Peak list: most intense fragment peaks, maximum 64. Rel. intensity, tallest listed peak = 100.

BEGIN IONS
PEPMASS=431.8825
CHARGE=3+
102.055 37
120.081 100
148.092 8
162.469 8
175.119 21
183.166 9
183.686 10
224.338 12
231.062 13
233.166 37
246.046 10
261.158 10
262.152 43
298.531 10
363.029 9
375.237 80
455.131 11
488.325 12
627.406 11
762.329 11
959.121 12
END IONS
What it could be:
1) FLDDADELLSR | 99%
Elemental formula: C56H88N14O21 | Precursor error: +0.6 ppm | Explained intensity: 75% | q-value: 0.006 | From protein: Biotin carboxylase (SMACR_09567, A0A8S8ZG96) | Location: 1190-1200 | Organism: Sordaria macrospora | Residues the ladder does not order: F1-L2, D3-E7
Matched peaks: [(102.055, "E immonium"), (120.081, "F immonium"), (175.119, "y_1+"), (231.062, "int(DD)"), (233.166, "a_2+"), (261.158, "b_2+"), (262.152, "y_2+"), (375.237, "y_3+"), (488.325, "y_4+")]

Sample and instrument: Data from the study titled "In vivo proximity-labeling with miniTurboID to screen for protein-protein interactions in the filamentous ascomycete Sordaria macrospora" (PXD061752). Species sampled: Sordaria macrospora. Proximity labeling (BioID) with a smaller miniTurboID biotin ligase was tested in the filamentous fungus Sordaria macrospora, using the STRIPAK interactor SCI1 as bait. Strains expressing SCI1-TurboID, SCI1-miniTurboID (complementing a sci1 deletion) or free TurboID (control) were grown in three biological replicates, and biotinylated proteins were enriched and identified by label-free LC-MS. Recorded for this sample: material: mycelium, biotin affinity-enriched proteins; medium: Biomalt maize medium. Proteins were proteolysed with trypsin. Spectra were acquired on Q Exactive HF. The peak lists were processed by MaxQuant, which moves fragments of known charge to their 1+ m/z.